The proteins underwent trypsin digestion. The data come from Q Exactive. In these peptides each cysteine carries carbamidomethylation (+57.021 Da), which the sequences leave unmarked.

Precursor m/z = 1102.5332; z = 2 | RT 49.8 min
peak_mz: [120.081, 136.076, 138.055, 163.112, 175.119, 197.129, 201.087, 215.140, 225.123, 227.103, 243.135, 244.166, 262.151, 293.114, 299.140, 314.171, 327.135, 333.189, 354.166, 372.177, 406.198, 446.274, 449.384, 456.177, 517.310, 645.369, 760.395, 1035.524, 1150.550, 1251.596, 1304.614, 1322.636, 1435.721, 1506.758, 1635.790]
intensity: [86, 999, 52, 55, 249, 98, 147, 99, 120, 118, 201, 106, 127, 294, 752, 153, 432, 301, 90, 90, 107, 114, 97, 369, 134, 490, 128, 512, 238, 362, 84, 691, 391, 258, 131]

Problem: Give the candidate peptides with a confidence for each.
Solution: YYELEALATDFQDQAIASR [secure]

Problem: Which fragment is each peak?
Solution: 175.119 y1; 262.151 y2; 333.189 y3; 446.274 y4; 517.310 y5; 645.369 y6; 760.395 y7; 1035.524 y9; 1150.550 y10; 1251.596 y11; 1322.636 y12; 1435.721 y13; 1506.758 y14; 1635.790 y15; 327.135 b2; 456.177 b3; 1304.614 y12-H2O; 299.140 a2; 201.087 internal EA; 215.140 internal EL-CO; 225.123 internal EL-H2O; 243.135 internal EL; 293.114 internal YE; 314.171 internal LEA; 354.166 internal ELE-H2O; 372.177 internal ELE; 406.198 internal YEL; 120.081 immonium F; 136.076 immonium Y

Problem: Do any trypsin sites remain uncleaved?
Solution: No site was missed.